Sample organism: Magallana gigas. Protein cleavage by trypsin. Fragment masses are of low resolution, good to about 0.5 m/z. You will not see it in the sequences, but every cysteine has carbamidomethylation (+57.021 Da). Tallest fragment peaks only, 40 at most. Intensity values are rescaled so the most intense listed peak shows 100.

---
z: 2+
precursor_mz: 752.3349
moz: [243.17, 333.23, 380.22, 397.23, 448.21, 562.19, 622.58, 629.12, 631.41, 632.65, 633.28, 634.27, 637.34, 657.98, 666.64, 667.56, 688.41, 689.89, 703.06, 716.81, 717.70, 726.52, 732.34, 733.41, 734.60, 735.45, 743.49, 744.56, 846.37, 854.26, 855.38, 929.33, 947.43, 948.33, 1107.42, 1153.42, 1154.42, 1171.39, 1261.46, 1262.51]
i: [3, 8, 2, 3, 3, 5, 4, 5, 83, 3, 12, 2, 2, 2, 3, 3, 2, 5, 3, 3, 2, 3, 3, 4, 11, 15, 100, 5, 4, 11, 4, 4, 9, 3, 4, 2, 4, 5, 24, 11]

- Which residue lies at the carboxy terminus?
  Lysine [K].

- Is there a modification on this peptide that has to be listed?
  No, nothing to report.

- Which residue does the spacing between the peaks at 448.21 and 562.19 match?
  Gap of 113.98 observed, consistent with residue mass 114.04 for asparagine (N).

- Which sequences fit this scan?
  QNPGCTNVANDWK 99%

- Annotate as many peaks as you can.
  333.23 → y2+
448.21 → y3+
562.19 → y4+
633.28 → y5+
732.34 → y6+
846.37 → y7+
947.43 → y8+
1107.42 → y9+
1261.46 → y11+
631.41 → y11++
688.41 → y12++
243.17 → b2+
397.23 → b4+
1171.39 → b11+
929.33 → y8-H2O+
380.22 → b4-NH3+
854.26 → b8-NH3+
1153.42 → b11-H2O+
1154.42 → b11-NH3+
743.49 → parent-H2O++
634.27 → y5+ 13C
855.38 → b8-NH3+ 13C
948.33 → y8+ 13C
1262.51 → y11+ 13C

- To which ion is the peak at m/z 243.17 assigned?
  The ion at m/z 243.17 is b2+, corresponding to the first 2 residues (QN), charge 1+.

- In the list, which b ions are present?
  b2, b4 and b11.

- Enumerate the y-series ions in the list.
  y2, y3, y4, y5, y6, y7, y8, y9, y11 and y12.

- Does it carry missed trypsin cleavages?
  The peptide contains none.